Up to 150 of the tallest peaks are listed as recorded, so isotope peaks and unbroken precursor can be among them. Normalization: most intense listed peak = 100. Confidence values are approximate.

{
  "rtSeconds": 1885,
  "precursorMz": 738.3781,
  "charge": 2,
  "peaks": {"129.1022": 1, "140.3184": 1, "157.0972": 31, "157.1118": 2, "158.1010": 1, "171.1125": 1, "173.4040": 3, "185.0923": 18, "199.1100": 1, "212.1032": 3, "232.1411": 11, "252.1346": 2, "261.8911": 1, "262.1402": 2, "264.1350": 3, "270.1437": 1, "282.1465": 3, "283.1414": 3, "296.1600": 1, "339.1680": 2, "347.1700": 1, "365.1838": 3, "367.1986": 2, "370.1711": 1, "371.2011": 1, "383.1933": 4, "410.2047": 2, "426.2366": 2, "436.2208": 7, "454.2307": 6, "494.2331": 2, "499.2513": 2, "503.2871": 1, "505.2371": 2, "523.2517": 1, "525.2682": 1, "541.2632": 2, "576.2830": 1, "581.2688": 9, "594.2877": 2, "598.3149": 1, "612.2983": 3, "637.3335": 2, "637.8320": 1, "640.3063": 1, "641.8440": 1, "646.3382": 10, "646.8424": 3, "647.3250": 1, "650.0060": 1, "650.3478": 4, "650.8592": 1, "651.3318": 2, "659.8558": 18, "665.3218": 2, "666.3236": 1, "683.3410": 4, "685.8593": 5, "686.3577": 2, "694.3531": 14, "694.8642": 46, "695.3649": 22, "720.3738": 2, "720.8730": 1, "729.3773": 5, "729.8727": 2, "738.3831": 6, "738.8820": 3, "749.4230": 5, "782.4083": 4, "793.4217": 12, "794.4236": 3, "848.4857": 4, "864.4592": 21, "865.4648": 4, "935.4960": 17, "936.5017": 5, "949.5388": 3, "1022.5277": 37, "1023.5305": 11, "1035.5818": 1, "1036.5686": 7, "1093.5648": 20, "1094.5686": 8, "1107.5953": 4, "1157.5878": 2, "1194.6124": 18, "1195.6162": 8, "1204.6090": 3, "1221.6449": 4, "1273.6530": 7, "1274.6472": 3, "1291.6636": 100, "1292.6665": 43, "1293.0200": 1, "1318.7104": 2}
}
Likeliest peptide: SPPTASAAVLSFDGR
Assignment confidence: almost certain
Modified residues: none
Molecular formula: C64H102N18O22
Theoretical neutral mass: 1474.7416 Da
Cleavages seen: 13 of 14
From protein: N-acetylglucosaminyl-diphospho-decaprenol L-rhamnosyltransferase (wbbL3, A0A0D8FVD5)
Position in protein: 578-592
Organism: Ferrimicrobium acidiphilum
Neutral mass: 1474.742 Da
Residues the ladder does not order: G14-R15
Fragment annotation:
  232.1411 y2
  347.1700 y3
  494.2331 y4
  581.2688 y5
  694.3531 y6
  793.4217 y7
  864.4592 y8
  935.4960 y9
  1022.5277 y10
  1093.5648 y11
  1194.6124 y12
  1291.6636 y13
  646.3382 y13^2
  694.8642 y14^2
  185.0923 b2
  282.1465 b3
  383.1933 b4
  454.2307 b5
  541.2632 b6
  612.2983 b7
  683.3410 b8
  782.4083 b9
  1273.6530 y13-18
  637.3335 y13-18^2
  685.8593 y14-18^2
  264.1350 b3-18
  365.1838 b4-18
  436.2208 b5-18
  523.2517 b6-18
  594.2877 b7-18
  665.3218 b8-18
  157.0972 a2
  426.2366 a5
  729.3773 precursor-18^2
  738.3831 precursor^2
  171.1125 int AV
  199.1100 int PT
  252.1346 int PTA-18
  270.1437 int PTA
  296.1600 int PPT
  367.1986 int PPTA
  499.2513 int PTASAA
  525.2682 int PPTASA
  158.1010 a2 isotope
  637.8320 y13-18^2 isotope
  646.8424 y13^2 isotope
  666.3236 b8-18 isotope
  686.3577 y14-18^2 isotope
  695.3649 y14^2 isotope
  729.8727 precursor-18^2 isotope
  738.8820 precursor^2 isotope
  794.4236 y7 isotope
  865.4648 y8 isotope
  936.5017 y9 isotope
  1023.5305 y10 isotope
  1094.5686 y11 isotope
  1195.6162 y12 isotope
  1274.6472 y13-18 isotope
  1292.6665 y13 isotope

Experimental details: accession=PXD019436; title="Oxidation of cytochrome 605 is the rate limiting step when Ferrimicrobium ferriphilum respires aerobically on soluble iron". organism=Ferrimicrobium acidiphilum DSM 19497. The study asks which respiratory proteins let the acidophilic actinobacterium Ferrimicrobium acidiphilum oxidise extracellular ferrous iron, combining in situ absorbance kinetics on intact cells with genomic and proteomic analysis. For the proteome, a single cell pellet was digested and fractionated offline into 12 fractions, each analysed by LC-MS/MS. Sample conditions: strain: DSM 19497; material: cells. Protein cleavage by trypsin. The instrument in this experiment was Orbitrap Fusion; ions were fragmented by HCD.